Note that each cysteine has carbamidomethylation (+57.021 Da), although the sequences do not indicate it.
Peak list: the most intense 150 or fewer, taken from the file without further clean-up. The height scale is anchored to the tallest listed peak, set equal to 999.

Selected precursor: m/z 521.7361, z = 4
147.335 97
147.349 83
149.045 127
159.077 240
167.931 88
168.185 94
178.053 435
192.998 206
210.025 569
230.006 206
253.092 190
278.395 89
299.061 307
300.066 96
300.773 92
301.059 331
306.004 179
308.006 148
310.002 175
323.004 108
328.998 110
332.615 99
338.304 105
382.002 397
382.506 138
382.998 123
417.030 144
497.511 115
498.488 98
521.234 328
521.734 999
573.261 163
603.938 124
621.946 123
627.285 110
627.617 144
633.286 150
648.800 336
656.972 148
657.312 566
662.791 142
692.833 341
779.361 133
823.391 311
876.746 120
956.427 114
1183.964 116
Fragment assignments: 657.312 y(10) 2+, 692.833 y(11) 2+, 823.391 y(13) 2+, 633.286 y(15) 3+, 656.972 y(16) 3+, 573.261 b(14) 3+, 627.617 b(15) 3+, 648.800 y(10)-NH3 2+, 159.077 a(2), 521.734 parent 4+
Best match: DADHNFANYVRREEYNA
Posterior probability: 90%
Competing matches: none
PTMs: none
Elemental formula: C89H126N28O31
Calculated mass: 2082.9144 Da
Order taken from the database: D3-H4, N5-F6, N8-E14, N16-A17

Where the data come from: The study's record names Leishmania tarentolae and Trypanosoma cruzi cruzi. Digestion protease: trypsin. Instrument for these spectra: Q Exactive.